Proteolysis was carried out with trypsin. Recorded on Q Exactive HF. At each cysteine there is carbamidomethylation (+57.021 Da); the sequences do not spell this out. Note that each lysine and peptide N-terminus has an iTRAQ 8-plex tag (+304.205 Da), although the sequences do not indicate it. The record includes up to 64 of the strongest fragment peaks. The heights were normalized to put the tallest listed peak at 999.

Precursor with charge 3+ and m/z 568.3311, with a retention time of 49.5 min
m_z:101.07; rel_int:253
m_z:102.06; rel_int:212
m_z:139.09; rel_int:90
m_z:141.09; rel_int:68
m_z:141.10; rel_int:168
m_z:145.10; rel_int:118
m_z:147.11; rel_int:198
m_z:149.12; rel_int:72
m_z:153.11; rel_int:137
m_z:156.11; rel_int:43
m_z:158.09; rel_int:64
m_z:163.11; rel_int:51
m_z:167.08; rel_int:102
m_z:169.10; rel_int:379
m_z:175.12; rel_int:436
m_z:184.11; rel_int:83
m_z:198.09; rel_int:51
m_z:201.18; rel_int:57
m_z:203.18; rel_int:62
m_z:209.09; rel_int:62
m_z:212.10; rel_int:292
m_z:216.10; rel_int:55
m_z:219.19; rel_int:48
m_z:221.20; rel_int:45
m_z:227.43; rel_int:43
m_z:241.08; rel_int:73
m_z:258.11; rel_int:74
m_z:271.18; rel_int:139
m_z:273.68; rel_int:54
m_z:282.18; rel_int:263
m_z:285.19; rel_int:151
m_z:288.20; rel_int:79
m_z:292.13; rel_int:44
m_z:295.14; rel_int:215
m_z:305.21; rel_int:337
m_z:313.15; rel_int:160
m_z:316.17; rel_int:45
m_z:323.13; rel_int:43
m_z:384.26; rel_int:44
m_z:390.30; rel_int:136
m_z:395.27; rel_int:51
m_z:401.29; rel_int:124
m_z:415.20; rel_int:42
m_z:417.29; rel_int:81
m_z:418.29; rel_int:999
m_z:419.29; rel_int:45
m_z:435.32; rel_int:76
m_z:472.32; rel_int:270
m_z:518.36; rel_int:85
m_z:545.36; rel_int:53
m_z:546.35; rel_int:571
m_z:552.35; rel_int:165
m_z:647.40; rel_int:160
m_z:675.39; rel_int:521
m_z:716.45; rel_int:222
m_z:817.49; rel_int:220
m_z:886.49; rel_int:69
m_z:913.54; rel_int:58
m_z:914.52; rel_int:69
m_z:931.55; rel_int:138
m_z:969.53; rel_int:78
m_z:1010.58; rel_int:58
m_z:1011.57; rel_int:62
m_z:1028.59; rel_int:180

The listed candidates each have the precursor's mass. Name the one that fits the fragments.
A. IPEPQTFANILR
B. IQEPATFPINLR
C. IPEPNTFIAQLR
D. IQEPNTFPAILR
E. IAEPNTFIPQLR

Choice D, IQEPNTFPAILR. Per candidate, the matched b and y ions number 4 for A, 7 for B, 3 for C, 13 for D and 3 for E.

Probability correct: 99%
Ions assigned:
- y1, 175.12
- y2, 288.20
- y3, 401.29
- y4, 472.32
- y5²⁺, 285.19
- y6, 716.45
- y7, 817.49
- y8, 931.55
- y9, 1028.59
- b1, 418.29
- b2, 546.35
- b3, 675.39
- b5, 886.49
- y1-NH3, 158.09
- y2-NH3, 271.18
- y3-NH3, 384.26
- y5-NH3, 552.35
- y8-H2O, 913.54
- y8-NH3, 914.52
- y9-H2O, 1010.58
- y9-NH3, 1011.57
- b6-H2O, 969.53
- a1, 390.30
- a2, 518.36
- a3, 647.40
- internal-PA, 169.10
- internal-PN-CO, 184.11
- internal-NT-H2O, 198.09
- internal-PN, 212.10
- internal-NT, 216.10
- internal-QE, 258.11
- internal-PAI, 282.18
- internal-PNT-H2O, 295.14
- internal-PNT, 313.15
- internal-FPA, 316.17
- internal-PAIL, 395.27
- imm(Q), 101.07
- imm(E), 102.06